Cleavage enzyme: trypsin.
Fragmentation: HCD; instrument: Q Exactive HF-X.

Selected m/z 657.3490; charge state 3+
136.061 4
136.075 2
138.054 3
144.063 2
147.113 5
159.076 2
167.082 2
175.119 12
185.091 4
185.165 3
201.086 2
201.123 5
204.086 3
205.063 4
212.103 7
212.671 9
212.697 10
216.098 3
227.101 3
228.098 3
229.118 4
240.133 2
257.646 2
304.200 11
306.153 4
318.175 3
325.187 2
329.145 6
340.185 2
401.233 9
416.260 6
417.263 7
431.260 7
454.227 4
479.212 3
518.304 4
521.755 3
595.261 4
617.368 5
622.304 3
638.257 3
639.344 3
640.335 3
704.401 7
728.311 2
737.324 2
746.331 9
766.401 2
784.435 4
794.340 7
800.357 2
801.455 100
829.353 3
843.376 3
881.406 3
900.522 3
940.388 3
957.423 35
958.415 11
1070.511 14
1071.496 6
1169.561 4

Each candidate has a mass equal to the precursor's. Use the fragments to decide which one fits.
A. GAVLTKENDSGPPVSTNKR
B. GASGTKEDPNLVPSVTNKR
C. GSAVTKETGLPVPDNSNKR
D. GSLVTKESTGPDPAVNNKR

GASGTKEDPNLVPSVTNKR (B).

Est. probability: 0.99
Fragment annotation: internal AS at 159.076; internal PS-H2O at 167.082; y1 at 175.119; internal PS at 185.091; internal VT at 201.123; internal PN at 212.103; b3 at 216.098; internal PNL at 325.187; y7^2 at 401.233; y3 at 417.263; b10^2 at 479.212; y4 at 518.304; y5 at 617.368; y6 at 704.401; b8-H2O at 728.311; b8 at 746.331; y7-NH3 at 784.435; y7 at 801.455; b9 at 843.376; y8 at 900.522; b10-NH3 at 940.388; b10 at 957.423; b11 at 1070.511; b12 at 1169.561